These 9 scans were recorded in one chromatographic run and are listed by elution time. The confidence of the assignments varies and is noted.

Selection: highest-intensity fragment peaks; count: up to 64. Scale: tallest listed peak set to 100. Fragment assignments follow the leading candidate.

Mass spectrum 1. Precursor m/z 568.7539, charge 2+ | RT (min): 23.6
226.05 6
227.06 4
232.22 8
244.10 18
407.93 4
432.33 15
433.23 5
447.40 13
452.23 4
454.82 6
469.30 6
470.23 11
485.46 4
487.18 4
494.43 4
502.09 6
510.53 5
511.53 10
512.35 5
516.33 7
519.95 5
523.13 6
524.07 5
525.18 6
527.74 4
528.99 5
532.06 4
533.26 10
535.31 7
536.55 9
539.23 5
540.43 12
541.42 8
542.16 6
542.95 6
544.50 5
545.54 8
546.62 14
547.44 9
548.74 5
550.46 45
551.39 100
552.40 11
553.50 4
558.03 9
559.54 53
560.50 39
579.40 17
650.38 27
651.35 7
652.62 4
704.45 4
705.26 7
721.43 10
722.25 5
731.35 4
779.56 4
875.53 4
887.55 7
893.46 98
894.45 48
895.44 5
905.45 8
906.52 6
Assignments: 226.05: b2-H2O, 232.22: y2, 244.10: b2, 432.33: y4, 433.23: y4+i, 447.40: y9(2+), 469.30: b5-H2O, 470.23: b5-NH3, 487.18: b5, 511.53: y10(2+), 559.54: p-H2O(2+), 579.40: y5, 650.38: y6, 651.35: y6+i, 704.45: y7-NH3, 705.26: b7, 721.43: y7, 722.25: y7+i, 875.53: y9-H2O, 893.46: y9, 894.45: y9+i, 905.45: b9, 906.52: b9+i
Best match: DQN[Deamidated]GAAM[Oxidation]SLGR [good]
Chemical formula: C43H73N15O19S
Mass error: +0.4 ppm
Matched intensity: 48%
Cleavages seen: 7 of 10
Neutral mass: 1135.493 Da

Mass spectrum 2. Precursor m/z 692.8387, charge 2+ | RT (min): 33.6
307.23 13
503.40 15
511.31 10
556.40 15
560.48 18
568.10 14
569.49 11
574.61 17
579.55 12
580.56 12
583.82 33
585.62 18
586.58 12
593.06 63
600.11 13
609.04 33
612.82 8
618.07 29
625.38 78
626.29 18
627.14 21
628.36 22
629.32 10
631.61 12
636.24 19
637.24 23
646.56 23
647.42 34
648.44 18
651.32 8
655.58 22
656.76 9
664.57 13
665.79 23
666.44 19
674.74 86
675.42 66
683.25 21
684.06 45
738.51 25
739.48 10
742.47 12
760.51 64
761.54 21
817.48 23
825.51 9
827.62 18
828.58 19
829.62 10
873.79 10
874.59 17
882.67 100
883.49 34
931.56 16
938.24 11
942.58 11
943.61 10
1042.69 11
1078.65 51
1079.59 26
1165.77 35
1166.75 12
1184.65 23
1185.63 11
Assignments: 307.23: y4, 503.40: b5, 511.31: y6, 560.48: b6, 593.06: y14(2+), 625.38: y8, 626.29: y8+i, 647.42: b7, 648.44: b7+i, 684.06: p-H2O(2+), 738.51: y9, 739.48: y9+i, 742.47: b8-H2O, 760.51: b8, 761.54: b8+i, 817.48: b9, 825.51: y10, 874.59: b10, 882.67: y11, 883.49: y11+i, 931.56: b11, 1078.65: b12, 1165.77: b13, 1166.75: b13+i, 1184.65: y14, 1185.63: y14+i
Best match: ISSSKGSLGGGFSSGG [firm]
Chemical formula: C57H93N17O23
Mass error: -0.1 ppm
Matched intensity: 51%
Cleavages seen: 10 of 15
Source protein: Keratin, type I cytoskeletal 10 (KRT10, P13645)
Neutral mass: 1383.663 Da
Cleavage: one end was not made by the enzyme

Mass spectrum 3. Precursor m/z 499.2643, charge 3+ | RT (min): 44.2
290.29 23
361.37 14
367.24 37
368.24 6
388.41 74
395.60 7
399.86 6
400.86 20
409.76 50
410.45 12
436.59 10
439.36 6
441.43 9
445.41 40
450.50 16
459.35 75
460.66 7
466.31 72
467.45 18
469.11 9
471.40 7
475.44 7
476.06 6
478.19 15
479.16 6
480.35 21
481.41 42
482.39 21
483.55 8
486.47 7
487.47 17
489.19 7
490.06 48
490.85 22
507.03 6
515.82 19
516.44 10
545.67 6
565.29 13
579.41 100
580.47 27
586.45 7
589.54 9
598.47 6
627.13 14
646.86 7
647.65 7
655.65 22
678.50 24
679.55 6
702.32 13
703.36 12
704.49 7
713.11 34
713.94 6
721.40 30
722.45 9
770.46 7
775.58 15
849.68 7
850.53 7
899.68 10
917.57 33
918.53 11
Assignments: 290.29: y5(2+), 361.37: b7(2+), 367.24: y3, 368.24: y3+i, 388.41: y7(2+), 400.86: b8-H2O(2+), 409.76: b8(2+), 450.50: b9-H2O(2+), 459.35: b9(2+), 466.31: y4, 467.45: y4+i, 481.41: y9(2+), 515.82: b10(2+), 565.29: b11(2+), 579.41: y5, 580.47: y5+i, 627.13: y11(2+), 655.65: y12(2+), 678.50: y6, 679.55: y6+i, 713.11: y13(2+), 721.40: b7, 722.45: b7+i, 775.58: y7, 917.57: b9, 918.53: b9+i
Best match: AN[Deamidated]GYKDAPVIVYGK [good]
Chemical formula: C69H106N16O21
Mass error: -0.5 ppm
Matched intensity: 65%
Cleavages seen: 9 of 13
Neutral mass: 1494.771 Da

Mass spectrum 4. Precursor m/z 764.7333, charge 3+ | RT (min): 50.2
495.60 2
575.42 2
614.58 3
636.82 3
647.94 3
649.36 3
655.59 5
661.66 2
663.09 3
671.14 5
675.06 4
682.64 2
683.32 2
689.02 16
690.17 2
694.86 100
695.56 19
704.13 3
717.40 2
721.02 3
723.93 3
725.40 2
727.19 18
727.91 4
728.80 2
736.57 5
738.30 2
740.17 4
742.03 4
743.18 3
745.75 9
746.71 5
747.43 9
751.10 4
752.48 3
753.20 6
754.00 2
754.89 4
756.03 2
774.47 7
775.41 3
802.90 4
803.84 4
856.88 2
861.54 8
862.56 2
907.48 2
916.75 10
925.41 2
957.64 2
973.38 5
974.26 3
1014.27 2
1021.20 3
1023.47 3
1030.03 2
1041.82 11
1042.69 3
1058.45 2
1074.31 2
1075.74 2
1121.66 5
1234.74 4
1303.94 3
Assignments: 575.42: b5, 689.02: y20-H2O(3+), 694.86: y20(3+), 727.19: y21(3+), 745.75: y15(2+), 774.47: y8, 775.41: y8+i, 861.54: y9, 862.56: y9+i, 916.75: y18(2+), 1041.82: y20(2+)
Best match: IPHLNLN[Deamidated]GTINDKSPAGVSESK [tentative]; IPHLNLNGTIN[Deamidated]DKSPAGVSESK [speculative]
Positional isomers that this scan does not fully resolve.
Neutral mass: 2291.178 Da

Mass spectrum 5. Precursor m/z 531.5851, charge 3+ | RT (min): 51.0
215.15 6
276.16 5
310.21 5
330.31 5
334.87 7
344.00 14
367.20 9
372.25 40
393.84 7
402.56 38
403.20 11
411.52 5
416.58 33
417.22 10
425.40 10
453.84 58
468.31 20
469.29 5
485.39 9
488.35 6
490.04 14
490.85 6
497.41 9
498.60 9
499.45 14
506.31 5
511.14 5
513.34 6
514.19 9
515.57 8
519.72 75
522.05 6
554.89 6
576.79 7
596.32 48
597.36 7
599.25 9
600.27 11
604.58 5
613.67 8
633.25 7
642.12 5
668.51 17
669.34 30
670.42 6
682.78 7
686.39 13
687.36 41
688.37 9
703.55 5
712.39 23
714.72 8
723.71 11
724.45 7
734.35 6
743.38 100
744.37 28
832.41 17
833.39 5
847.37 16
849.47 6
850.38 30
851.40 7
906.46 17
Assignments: 310.21: y2, 367.20: y3, 372.25: y6(2+) or b3, 453.84: y7(2+), 468.31: y4, 469.29: y4+i, 485.39: b4, 497.41: y8(2+), 499.45: b8(2+), 596.32: y5, 597.36: y5+i, 600.27: b5, 669.34: b6-H2O, 670.42: b6-H2O+i, 687.36: b6, 688.37: b6+i, 723.71: b12(2+), 743.38: y6, 744.37: y6+i, 832.41: b7-H2O, 850.38: b7, 851.40: b7+i, 906.46: y7
Best match: HAYLN[Deamidated]SYFQTGYK [good]
Chemical formula: C75H101N17O22
Mass error: +1.7 ppm
Matched intensity: 53%
Cleavages seen: 9 of 12
Neutral mass: 1591.733 Da

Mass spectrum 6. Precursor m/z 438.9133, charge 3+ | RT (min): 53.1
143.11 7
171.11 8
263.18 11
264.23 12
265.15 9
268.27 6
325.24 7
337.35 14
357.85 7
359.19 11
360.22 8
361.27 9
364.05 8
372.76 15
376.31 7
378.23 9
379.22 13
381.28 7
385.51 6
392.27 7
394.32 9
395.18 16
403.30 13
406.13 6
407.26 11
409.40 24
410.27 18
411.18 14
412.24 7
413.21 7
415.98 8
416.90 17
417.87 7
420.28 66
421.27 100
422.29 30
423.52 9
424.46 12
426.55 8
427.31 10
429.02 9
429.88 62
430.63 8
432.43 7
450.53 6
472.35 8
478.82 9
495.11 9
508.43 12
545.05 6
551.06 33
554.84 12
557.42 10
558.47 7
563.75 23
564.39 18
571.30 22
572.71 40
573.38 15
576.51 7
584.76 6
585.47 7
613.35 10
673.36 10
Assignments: 143.11: a2, 171.11: b2, 337.35: y6(2+), 359.19: y3, 372.76: y7(2+), 478.82: b10(2+), 508.43: y10(2+), 571.30: b6, 572.71: y11(2+), 673.36: y6
Best match: GIEN[Deamidated]GVANSILVK [firm]
Chemical formula: C57H99N15O20
Mass error: -0.8 ppm
Matched intensity: 16%
Cleavages seen: 5 of 12
Source protein: Enolase (eno, Q181T5)
Neutral mass: 1313.718 Da

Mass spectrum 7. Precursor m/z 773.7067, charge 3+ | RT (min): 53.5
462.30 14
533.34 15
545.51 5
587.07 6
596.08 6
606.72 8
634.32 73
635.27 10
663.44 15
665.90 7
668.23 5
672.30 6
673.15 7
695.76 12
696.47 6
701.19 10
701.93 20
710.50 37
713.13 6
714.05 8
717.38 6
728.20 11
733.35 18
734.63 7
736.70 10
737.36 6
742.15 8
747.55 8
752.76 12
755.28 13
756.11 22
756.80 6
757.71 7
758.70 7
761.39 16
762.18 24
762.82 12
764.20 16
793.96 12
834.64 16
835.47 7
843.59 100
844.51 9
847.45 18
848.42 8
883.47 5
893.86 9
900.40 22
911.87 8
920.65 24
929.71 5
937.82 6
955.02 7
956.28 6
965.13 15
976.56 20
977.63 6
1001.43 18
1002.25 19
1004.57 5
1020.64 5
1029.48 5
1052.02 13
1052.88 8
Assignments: 462.30: y4, 533.34: y5, 545.51: y10(2+), 634.32: y6, 635.27: y6+i, 663.44: b12-H2O(2+), 710.50: y13(2+), 733.35: y7, 793.96: b14(2+), 834.64: b15-H2O(2+), 843.59: b15(2+), 847.45: y8, 848.42: y8+i, 883.47: b8-NH3, 893.86: b16(2+), 900.40: b8, 920.65: b17-H2O(2+), 965.13: b18(2+), 976.56: y9, 977.63: y9+i, 1029.48: b19(2+)
Best match: LESTQNNLN[Deamidated]NTLENVTAAESR [tentative]; LESTQNNLNN[Deamidated]TIENVTAAESR [speculative]; LESTQNNLN[Deamidated]NTIENVTAAESR [speculative]
Neutral mass: 2318.098 Da

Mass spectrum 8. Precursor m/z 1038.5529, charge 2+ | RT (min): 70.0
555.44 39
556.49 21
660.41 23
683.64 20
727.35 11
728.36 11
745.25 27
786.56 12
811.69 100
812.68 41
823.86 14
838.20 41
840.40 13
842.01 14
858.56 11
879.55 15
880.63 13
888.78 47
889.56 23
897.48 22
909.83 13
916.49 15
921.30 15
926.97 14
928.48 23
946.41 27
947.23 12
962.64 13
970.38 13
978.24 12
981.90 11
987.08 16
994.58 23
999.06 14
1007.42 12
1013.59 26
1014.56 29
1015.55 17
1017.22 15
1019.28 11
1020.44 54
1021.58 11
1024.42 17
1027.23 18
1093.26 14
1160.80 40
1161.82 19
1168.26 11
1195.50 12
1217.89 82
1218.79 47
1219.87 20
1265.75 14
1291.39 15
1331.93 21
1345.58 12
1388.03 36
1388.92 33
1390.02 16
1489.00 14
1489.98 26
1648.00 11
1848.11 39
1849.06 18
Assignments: 555.44: y5, 660.41: a6, 683.64: y6, 727.35: b7-H2O, 745.25: y14(2+) or b7, 811.69: y7, 812.68: y7+i, 838.20: y15(2+) or b16(2+), 858.56: b8, 888.78: y16(2+), 897.48: b9-H2O, 946.41: y17(2+), 1013.59: y9, 1160.80: y10, 1161.82: y10+i, 1217.89: y11, 1218.79: y11+i, 1388.03: y13, 1388.92: y13+i, 1489.00: y14
Best match: ALDTWTGLGFSDQKPGIIR picked at isotope +1 [firm]
Chemical formula: C94H147N25O28
Matched intensity: 49%
Cleavages seen: 10 of 18
Neutral mass: 2075.091 Da (M+1 peak)

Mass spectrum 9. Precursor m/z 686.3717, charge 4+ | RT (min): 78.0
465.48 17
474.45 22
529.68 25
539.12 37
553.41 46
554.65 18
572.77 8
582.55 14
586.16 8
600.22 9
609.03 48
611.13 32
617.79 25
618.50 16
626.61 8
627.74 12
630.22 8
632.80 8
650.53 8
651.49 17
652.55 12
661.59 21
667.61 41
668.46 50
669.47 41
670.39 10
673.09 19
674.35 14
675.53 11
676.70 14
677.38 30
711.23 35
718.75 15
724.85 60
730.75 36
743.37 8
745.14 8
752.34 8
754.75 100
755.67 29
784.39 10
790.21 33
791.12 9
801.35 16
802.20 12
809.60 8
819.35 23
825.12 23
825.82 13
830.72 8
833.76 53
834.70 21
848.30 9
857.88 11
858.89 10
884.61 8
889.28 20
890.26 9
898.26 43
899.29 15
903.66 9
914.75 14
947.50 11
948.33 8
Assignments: 474.45: b9(2+) or y12(3+), 539.12: b10(2+), 553.41: b5, 582.55: b11(2+), 617.79: b12(2+), 661.59: b13(2+), 667.61: y11(2+), 711.23: y12(2+), 730.75: y20(3+), 752.34: b15-H2O(2+), 754.75: y13(2+), 790.21: y14(2+), 833.76: y15(2+), 898.26: y16(2+), 947.50: b9 or y17(2+)
Best match: LRPGEPPTVESASSLLNALFFDPKR picked at isotope +1 [good]
Chemical formula: C124H197N33O37
Matched intensity: 39%
Cleavages seen: 7 of 24
Source protein: DNA-directed RNA polymerase subunit beta (rpoB, Q18CF1)
Neutral mass: 2741.458 Da (M+1 peak)

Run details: The sample was obtained from Clostridioides difficile 050-P50-2011. Recorded for this sample: material: cells (cytoplasmic proteome); genotype: wild type; treatment: low iron; dose: 0.2 µM iron; time: exponential growth phase; medium: Clostridium difficile minimal medium (CDMM). The proteins underwent trypsin digestion. Fragmentation by CID; spectra measured on LTQ Orbitrap Elite. Fragment m/z values are accurate only to about 0.5.